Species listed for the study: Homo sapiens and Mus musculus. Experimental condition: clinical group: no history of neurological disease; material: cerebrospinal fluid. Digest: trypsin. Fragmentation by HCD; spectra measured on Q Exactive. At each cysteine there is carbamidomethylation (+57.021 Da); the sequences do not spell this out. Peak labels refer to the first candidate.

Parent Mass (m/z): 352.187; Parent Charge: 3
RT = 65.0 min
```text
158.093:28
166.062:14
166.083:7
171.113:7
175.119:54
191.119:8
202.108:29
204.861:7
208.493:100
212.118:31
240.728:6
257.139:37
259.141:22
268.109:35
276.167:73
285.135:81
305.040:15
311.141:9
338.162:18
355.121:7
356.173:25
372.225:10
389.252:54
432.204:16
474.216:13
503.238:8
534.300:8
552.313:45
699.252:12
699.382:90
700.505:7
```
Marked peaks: y1 (175.12), y2 (276.17), y3 (389.25), y4 (552.31), y5 (699.38), b3 (356.17), b4 (503.24), y1-NH3 (158.09), y2-NH3 (259.14), y3-NH3 (372.23), y4-H2O (534.30), b3-H2O (338.16), a2 (191.12), int. FH-CO (257.14), int. FH (285.14), int. FY (311.14), int. FHF (432.20)
First choice: AFHFYLTR (firm, 99%)
Mods: none
Calculated monoisotopic mass: 1053.5396 Da
Explained intensity: 67%
Backbone bonds with an ion: 5 of 7
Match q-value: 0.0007
Protein: Ecto-ADP-ribosyltransferase 3 (ART3, Q13508)
Species: Homo sapiens
Neutral mass: 1053.539 Da